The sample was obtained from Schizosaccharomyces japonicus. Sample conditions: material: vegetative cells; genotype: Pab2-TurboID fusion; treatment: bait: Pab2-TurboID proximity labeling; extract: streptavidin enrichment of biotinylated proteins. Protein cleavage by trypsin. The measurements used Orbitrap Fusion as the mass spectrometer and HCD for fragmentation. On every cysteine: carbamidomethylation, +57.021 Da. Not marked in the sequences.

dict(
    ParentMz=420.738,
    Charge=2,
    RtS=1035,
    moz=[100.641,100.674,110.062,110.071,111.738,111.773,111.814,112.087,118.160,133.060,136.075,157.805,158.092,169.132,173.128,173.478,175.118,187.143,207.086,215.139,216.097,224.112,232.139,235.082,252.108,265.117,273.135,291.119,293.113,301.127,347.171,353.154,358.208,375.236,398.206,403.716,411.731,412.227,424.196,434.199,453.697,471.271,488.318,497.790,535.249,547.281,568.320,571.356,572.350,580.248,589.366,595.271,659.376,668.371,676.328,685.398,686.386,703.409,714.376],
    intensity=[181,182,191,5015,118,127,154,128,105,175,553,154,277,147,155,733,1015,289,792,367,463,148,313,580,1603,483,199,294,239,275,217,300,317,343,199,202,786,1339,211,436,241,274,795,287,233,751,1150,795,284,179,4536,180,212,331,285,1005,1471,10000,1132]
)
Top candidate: HNTLSLR
Estimated probability: 99%
Modified residues: none | Calculated mass: 839.4613 Da | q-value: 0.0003 | Taxon: Schizosaccharomyces japonicus | Neutral mass: 839.461 Da | Order taken from the database: S5-L6
Labelled peaks:
- 110.071: Imm-H
- 112.087: Imm-R-NH3
- 158.092: y1-NH3
- 175.118: y1
- 187.143: TL-CO internal
- 215.139: TL internal
- 216.097: NT internal
- 224.112: a2
- 235.082: b2-NH3
- 252.108: b2
- 353.154: b3
- 358.208: y3-NH3
- 375.236: y3
- 411.731: prec-H2O 2+
- 412.227: prec-NH3 2+
- 488.318: y4
- 571.356: y5-H2O
- 589.366: y5
- 685.398: y6-H2O
- 686.386: y6-NH3
- 703.409: y6